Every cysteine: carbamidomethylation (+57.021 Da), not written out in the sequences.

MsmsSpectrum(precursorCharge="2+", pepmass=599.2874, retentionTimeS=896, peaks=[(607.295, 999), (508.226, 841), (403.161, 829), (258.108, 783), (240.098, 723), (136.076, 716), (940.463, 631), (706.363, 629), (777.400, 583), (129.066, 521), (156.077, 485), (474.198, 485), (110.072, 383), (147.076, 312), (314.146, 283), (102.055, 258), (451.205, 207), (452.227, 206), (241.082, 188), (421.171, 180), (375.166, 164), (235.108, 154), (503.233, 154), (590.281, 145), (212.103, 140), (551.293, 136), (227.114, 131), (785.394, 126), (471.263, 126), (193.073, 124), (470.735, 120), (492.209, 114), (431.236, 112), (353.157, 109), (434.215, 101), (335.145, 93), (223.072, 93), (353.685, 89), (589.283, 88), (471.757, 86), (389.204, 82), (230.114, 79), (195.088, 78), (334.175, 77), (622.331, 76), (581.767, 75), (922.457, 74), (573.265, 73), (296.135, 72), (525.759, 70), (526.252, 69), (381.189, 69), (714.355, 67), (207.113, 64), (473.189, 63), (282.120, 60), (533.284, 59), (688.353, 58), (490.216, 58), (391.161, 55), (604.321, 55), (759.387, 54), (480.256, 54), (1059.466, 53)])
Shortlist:
* EQYAVVGHSAH (confidence 99%)
Mods: none
Chemical formula: C52H76N16O17
Calculated monoisotopic mass: 1196.5574 Da
Precursor mass error: +2.3 ppm
Matched intensity: 79%
Taxon: Homo sapiens
Residues whose order the peaks leave open: E1-Q2
What each peak is: a(1) = 102.055; Imm-H = 110.072; Imm-Y = 136.076; y(1) = 156.077; int GH = 195.088; int YA-28 = 207.113; y(2) = 227.114; a(2) = 230.114; int YA = 235.108; b(2)-18 = 240.098; b(2)-17 = 241.082; b(2) = 258.108; int GHS = 282.120; y(3)-18 = 296.135; y(3) = 314.146; int YAV = 334.175; int GHSA = 353.157; y(7)(2+) = 353.685; int VGHS = 381.189; y(8)(2+) = 389.204; b(3)-18 = 403.161; b(3) = 421.171; y(4) = 451.205; y(9)(2+) = 470.735; b(4)-18 = 474.198; y(5)-18 = 490.216; b(4) = 492.209; y(5) = 508.226; y(10)-18(2+) = 525.759; y(10)-17(2+) = 526.252; b(5)-18 = 573.265; y(6)-18 = 589.283; p-18(2+) = 590.281; y(6) = 607.295; y(7)-18 = 688.353; y(7) = 706.363; y(8)-18 = 759.387; y(8) = 777.400; y(9)-18 = 922.457; y(9) = 940.463

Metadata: Taxonomy: Homo sapiens. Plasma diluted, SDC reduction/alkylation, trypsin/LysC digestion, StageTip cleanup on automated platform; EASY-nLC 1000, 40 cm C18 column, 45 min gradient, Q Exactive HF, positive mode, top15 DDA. The sample: material: blood plasma. Fragmentation was carried out by HCD.